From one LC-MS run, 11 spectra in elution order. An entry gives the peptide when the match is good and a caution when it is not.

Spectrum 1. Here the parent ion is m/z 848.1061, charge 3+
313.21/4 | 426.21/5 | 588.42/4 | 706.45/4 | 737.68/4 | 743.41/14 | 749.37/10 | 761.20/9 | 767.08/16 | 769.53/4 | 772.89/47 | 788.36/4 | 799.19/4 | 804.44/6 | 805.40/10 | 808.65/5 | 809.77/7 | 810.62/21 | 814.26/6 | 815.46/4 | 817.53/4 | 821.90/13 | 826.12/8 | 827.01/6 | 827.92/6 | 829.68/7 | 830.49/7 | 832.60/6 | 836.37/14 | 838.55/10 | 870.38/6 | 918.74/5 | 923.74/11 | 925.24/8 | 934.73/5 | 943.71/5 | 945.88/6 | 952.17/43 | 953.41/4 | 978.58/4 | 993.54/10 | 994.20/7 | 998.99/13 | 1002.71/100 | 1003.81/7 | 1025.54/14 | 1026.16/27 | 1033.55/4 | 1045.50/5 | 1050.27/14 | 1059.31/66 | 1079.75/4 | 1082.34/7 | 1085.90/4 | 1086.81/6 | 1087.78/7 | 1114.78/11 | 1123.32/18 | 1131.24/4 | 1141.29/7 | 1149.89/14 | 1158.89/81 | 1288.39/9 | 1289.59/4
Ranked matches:
- ILAQITGTEHLTESEN[Deamidated]DNTKKAK, 35%
- ILAQITGTEHLTESENDN[Deamidated]TKKAK, 30%
- none of these, 35%
Positional isomers that this scan does not fully resolve.
Neutral mass: 2541.296 Da
Assignments for the first candidate: b4+ 426.21 | y20+++ 749.37 | y21+++ 772.89 | y7+ 804.44 | y14++ 808.65 | y22+++ 810.62 | y16++ 923.74 | y17++ 952.17 | y18-H2O++ 993.54 | y18++ 1002.71 | b19-H2O++ 1026.16 | y19-H2O++ 1050.27 | y19++ 1059.31 | y20++ 1123.32 | y21++ 1158.89

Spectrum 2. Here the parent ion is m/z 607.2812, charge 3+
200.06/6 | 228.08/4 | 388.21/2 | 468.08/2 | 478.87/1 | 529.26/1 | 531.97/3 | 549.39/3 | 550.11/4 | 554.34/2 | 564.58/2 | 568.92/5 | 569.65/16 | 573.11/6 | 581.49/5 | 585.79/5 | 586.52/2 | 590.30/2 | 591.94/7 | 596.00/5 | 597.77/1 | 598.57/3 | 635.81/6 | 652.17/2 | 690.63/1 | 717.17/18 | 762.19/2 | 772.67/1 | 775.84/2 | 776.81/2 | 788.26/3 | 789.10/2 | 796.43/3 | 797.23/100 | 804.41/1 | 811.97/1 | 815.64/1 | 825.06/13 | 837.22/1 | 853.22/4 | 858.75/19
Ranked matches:
- NIC[Carbamidomethyl]YVITH[Carbamidomethyl]GDAKDQE, 45%
- NIC[Carbamidomethyl]YVITHGD[Carbamidomethyl]AKDQE, 20%
- none of these, 35%
Positional isomers that this scan does not fully resolve.
Neutral mass: 1818.822 Da
Assignments for the first candidate: a2+ 200.06 | b2+ 228.08 | b3+ 388.21 | b9-H2O++ 549.39 | y14+++ 569.65 | y10++ 585.79 | y12++ 717.17 | y13++ 797.23

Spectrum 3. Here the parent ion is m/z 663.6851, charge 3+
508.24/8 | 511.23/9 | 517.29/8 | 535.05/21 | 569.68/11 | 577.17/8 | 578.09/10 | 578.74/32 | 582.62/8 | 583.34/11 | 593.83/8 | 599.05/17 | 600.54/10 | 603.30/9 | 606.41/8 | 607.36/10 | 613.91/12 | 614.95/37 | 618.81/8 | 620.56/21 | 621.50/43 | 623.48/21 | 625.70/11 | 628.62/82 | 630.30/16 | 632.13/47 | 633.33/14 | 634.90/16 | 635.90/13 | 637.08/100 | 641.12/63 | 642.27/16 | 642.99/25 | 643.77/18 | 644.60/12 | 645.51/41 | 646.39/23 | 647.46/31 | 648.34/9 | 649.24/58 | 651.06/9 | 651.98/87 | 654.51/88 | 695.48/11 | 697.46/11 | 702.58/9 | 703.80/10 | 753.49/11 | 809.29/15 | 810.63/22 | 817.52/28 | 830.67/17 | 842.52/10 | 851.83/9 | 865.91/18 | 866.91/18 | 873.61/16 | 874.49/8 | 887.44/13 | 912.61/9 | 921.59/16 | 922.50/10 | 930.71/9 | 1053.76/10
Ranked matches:
- EIIQVQ[Deamidated]KEVHEELHEK, 75%
- none of these, 25%
Neutral mass: 1988.033 Da
Assignments: y4-H2O+ 508.24 | b9++ 535.05 | b5+ 583.34 | b10++ 603.30 | y11++ 703.80 | y12++ 753.49 | y13++ 817.52 | y15++ 930.71

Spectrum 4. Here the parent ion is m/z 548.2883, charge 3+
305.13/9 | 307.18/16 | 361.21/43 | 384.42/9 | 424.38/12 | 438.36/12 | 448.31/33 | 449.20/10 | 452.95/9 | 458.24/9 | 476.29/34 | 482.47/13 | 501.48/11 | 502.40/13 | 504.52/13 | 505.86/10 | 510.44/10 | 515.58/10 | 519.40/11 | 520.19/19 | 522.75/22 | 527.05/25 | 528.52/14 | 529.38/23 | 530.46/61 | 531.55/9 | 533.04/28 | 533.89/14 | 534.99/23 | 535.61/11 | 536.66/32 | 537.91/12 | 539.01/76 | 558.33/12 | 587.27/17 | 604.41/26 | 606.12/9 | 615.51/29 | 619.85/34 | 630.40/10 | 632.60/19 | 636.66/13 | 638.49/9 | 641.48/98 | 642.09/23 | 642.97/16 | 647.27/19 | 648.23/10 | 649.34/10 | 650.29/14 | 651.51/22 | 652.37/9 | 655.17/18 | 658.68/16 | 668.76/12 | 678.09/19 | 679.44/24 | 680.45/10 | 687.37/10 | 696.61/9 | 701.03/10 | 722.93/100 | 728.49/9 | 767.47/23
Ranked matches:
- RKSGLVSFYQDWR selected as M+1, 98%
Bonds covered: 7 of 12
Protein: Angiopoietin-related protein 7 (Angptl7, Q8R1Q3)
Neutral mass: 1641.843 Da (M+1 peak)
Assignments: y2+ 361.21 | b8++ 438.36 | y3+ 476.29 | y7++ 501.48 | y4-NH3+ 587.27 | y4+ 604.41 | b6+ or b11++ 641.48 | y11++ 679.44 | b7+ 728.49 | y5+ 767.47

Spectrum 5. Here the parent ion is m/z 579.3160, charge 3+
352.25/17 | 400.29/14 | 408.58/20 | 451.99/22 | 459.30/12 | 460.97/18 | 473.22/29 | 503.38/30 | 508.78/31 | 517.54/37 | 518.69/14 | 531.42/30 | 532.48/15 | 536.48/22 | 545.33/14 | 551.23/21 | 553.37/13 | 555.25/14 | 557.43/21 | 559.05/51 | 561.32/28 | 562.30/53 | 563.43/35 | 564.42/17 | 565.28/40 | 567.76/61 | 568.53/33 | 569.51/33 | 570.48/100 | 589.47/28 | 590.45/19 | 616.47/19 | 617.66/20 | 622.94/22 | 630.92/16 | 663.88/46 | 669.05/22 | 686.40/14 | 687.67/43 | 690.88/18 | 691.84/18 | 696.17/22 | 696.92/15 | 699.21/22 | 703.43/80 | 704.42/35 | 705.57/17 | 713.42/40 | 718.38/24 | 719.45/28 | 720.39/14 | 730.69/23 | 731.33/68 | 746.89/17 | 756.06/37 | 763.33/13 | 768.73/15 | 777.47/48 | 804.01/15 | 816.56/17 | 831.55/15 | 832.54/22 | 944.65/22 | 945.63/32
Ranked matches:
- GKLTYTQQLEDLK[Carbamyl]R, 80%
- none of these, 20%
Neutral mass: 1734.926 Da
Assignments: b4+ 400.29 | y3+ 459.30 | b8++ 460.97 | b9++ 517.54 | b5-H2O+ 545.33 | y10++ 669.05 | y5-NH3+ 686.40 | b12++ 696.17 | y5+ 703.43 | y5+ isotope 704.42 | y11++ 719.45 | y6+ 816.56 | y7+ 944.65

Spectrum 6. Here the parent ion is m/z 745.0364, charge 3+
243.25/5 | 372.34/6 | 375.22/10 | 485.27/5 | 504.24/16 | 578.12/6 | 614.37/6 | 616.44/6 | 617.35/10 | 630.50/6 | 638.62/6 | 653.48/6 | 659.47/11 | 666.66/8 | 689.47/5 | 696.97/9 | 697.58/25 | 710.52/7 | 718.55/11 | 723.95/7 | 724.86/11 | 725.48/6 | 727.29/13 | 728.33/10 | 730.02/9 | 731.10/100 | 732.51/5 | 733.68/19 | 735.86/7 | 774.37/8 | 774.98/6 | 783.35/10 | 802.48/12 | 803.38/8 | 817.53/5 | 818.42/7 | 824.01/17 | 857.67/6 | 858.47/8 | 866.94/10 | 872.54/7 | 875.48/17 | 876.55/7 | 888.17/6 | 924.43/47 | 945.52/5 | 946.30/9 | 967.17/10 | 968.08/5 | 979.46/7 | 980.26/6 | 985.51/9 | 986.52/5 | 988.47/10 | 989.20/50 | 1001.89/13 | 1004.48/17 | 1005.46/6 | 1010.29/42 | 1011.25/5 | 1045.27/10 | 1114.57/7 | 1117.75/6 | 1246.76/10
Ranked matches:
- TLEDQVSELKSKEEE[Carbamidomethyl]QQR, 45%
- TLEDQVSELKSKE[Carbamidomethyl]EEQQR, 15%
- TLEDQVSELKSKEE[Carbamidomethyl]EQQR, 5%
- none of these, 35%
Positional isomers that this scan does not fully resolve.
Neutral mass: 2232.087 Da
Assignments for the first candidate: y4+ 617.35 | y10++ 666.66 | y11++ 731.10 | y12++ 774.37 | y13++ 824.01 | y6+ 875.48 | y6+ isotope 876.55 | y14++ 888.17 | y15++ 945.52 | y7-H2O+ 985.51 | y16++ 1010.29

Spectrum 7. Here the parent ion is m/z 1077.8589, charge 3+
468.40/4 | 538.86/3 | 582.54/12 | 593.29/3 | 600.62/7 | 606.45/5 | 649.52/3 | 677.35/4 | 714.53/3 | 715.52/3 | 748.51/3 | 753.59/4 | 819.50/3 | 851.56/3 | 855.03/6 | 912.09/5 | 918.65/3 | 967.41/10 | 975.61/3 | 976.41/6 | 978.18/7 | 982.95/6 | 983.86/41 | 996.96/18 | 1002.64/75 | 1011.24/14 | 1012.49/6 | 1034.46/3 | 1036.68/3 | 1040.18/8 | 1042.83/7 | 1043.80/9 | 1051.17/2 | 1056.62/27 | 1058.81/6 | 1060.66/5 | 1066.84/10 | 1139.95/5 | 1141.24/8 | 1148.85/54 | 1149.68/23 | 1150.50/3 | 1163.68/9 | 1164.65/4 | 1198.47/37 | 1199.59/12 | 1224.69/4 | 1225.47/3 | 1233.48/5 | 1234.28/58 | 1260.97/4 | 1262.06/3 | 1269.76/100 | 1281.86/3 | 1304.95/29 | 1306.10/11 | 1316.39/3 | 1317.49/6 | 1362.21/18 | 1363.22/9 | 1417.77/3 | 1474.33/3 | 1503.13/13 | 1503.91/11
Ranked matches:
- LLGPQNAAAVFQAQNSDVQDSPQ[Deamidated]HNPEQAR, 25%
- LLGPQNAAAVFQAQNSDVQ[Deamidated]DSPQHNPEQAR, 25%
- LLGPQNAAAVFQAQNSDVQDSPQHN[Deamidated]PEQAR, 15%
- LLGPQNAAAVFQAQN[Deamidated]SDVQDSPQHNPEQAR, 10%
- none of these, 25%
Positional isomers that this scan does not fully resolve.
Neutral mass: 3230.555 Da
Assignments for the first candidate: b7-NH3+ 677.35 | y6+ 714.53 | b9-NH3+ 819.50 | y7+ 851.56 | y16++ 912.09 | y17-NH3++ or y17-H2O++ 967.41 | y27+++ 983.86 | y28+++ or y18-H2O++ 1002.64 | y18++ 1011.24 | y19-H2O++ or y19-NH3++ 1066.84 | y20++ 1148.85 | y21++ 1198.47 | y22++ 1234.28 | y23++ 1269.76 | b13+ 1281.86 | y24++ 1304.95 | y25++ 1362.21 | y28++ 1503.13

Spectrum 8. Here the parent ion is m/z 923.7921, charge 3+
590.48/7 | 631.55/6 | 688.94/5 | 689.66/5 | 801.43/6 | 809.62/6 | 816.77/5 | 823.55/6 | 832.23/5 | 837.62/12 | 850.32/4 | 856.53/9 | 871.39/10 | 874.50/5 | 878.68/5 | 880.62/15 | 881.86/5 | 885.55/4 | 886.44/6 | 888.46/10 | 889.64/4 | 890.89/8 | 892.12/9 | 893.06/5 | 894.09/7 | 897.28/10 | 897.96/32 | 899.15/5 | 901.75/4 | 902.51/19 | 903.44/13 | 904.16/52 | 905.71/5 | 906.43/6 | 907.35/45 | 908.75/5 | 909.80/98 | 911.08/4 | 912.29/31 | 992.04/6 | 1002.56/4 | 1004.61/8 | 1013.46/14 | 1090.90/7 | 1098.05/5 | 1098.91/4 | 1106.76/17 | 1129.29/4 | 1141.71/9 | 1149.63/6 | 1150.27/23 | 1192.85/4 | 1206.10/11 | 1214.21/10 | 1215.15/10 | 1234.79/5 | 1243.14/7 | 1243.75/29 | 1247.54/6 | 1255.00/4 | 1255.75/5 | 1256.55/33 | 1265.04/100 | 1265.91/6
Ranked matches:
- LQTESGEYSRQ[Deamidated]LDEKDSLVSQLSR, 55%
- LQTESGEYSR[Deamidated]QLDEKDSLVSQLSR, 30%
- none of these, 15%
Positional isomers that this scan does not fully resolve.
Protein: Myosin-1 (Myh1, Q5SX40)
Neutral mass: 2768.354 Da
Assignments for the first candidate: y5+ 590.48 | y8-H2O+ 871.39 | y15++ 888.46 | y9+ 1004.61 | y17++ 1013.46 | y20++ 1149.63 | y21++ 1214.21 | y11-H2O+ 1243.75 | y22++ 1265.04

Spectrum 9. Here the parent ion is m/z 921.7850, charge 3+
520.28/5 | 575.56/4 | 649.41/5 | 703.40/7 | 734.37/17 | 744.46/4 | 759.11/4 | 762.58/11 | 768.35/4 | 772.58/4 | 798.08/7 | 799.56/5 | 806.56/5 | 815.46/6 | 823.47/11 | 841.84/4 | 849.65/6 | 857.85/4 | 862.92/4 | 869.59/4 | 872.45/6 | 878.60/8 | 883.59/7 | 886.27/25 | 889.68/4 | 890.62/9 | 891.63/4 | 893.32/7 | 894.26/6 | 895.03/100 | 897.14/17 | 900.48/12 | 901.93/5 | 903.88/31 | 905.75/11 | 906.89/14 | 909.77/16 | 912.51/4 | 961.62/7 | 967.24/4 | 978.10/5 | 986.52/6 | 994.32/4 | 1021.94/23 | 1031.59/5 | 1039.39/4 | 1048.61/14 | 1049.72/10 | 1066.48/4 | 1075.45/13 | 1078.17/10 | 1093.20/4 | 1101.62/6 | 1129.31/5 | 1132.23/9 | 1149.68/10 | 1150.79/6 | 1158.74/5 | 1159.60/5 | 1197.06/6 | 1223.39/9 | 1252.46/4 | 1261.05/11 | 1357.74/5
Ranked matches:
- ELEEISERLEEAGGATSAQ[Deamidated]IEMNKK, 30%
- ELEEISER[Deamidated]LEEAGGATSAQIEMNKK, 15%
- none of these, 55%
Positional isomers that this scan does not fully resolve.
Neutral mass: 2762.333 Da
Assignments for the first candidate: y4+ 520.28 | y5+ 649.41 | b13-H2O++ 734.37 | y6-H2O+ 744.46 | y6+ 762.58 | y15++ 768.35 | y17++ 889.68 | b8+ 986.52 | y9-H2O+ 1031.59 | y20++ 1075.45 | y21++ 1132.23 | y23++ 1261.05 | b11+ 1357.74

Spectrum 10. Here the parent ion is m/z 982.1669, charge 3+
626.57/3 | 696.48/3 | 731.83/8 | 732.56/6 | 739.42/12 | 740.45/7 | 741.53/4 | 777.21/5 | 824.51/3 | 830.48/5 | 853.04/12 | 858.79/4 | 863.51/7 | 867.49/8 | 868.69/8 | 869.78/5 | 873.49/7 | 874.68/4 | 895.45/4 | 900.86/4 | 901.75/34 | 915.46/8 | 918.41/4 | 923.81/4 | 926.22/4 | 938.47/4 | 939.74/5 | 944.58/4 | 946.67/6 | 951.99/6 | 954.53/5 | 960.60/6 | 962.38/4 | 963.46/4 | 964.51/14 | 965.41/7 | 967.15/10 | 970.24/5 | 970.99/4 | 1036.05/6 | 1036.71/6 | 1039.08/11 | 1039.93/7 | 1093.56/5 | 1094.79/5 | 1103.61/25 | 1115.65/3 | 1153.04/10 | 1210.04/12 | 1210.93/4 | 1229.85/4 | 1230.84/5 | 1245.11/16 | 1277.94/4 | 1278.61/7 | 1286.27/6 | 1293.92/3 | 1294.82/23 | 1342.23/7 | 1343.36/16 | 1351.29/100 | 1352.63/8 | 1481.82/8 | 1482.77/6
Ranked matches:
- LQFHNVKPEC[Carbamidomethyl]LDAYNKIC[Carbamidomethyl]Q[Deamidated]EVLPK, 60%
- LQFHNVKPEC[Carbamidomethyl]LDAYN[Deamidated]KIC[Carbamidomethyl]QEVLPK, 15%
- none of these, 25%
Positional isomers that this scan does not fully resolve.
Neutral mass: 2943.479 Da
Assignments for the first candidate: b6+ 739.42 | b6+ isotope 740.45 | y21+++ 853.04 | b7+ 867.49 | b15++ 915.46 | b8+ 964.51 | b8+ isotope 965.41 | b17++ 1036.05 | b9+ 1093.56 | y18++ 1103.61 | y9+ 1115.65 | y19++ 1153.04 | y20++ 1210.04 | b20++ 1245.11 | y21++ 1278.61 | b21++ 1294.82 | y22-H2O++ 1343.36 | b22++ 1351.29 | y22++ 1352.63 | b12+ 1481.82 | b12+ isotope 1482.77

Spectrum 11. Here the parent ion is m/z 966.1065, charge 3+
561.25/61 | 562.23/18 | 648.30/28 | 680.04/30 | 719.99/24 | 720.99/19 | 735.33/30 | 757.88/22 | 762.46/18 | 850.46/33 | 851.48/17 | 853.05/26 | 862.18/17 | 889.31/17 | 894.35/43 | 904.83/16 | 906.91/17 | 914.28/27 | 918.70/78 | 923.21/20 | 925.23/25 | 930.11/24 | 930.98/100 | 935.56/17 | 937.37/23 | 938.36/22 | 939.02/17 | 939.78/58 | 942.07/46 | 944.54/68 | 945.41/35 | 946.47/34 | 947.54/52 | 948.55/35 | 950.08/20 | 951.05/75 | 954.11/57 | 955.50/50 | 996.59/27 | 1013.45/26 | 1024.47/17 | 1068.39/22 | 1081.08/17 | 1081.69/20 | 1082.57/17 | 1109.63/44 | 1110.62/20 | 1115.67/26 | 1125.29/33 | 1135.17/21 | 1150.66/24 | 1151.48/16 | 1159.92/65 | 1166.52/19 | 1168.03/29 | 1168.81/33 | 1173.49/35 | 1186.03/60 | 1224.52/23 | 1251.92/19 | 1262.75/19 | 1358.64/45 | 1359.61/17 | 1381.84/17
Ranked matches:
- RLDLTYSFLGSQGVGQC[Carbamidomethyl]YDSSPC[Carbamidomethyl]ER selected as M+1, 90%
Bonds covered: 13 of 24
Protein: Basement membrane-specific heparan sulfate proteoglycan core protein (Hspg2, Q05793)
Neutral mass: 2895.298 Da (M+1 peak)
Assignments: y4+ 561.25 | y4+ isotope 562.23 | y5+ 648.30 | y11++ 680.04 | b13++ 719.99 | y6+ 735.33 | y13++ 757.88 | b6+ 762.46 | y7+ 850.46 | y7+ isotope 851.48 | b16-H2O++ 853.05 | b16++ 862.18 | y16++ 894.35 | b17++ 942.07 | b8+ 996.59 | y8+ 1013.45 | b19++ 1081.08 | b9+ 1109.63 | b9+ isotope 1110.62 | b20-H2O++ 1115.67 | b10+ 1166.52 | b21++ 1168.03 | y9+ 1173.49 | y11+ 1358.64 | y11+ isotope 1359.61 | b12+ 1381.84

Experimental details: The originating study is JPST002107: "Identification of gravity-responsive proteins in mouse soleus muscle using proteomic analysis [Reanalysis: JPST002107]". The material is from Mus musculus. The protease used was trypsin. Instrument used: LTQ Orbitrap Elite. Fragmentation used: CID. Fragment m/z values are accurate only to about 0.5.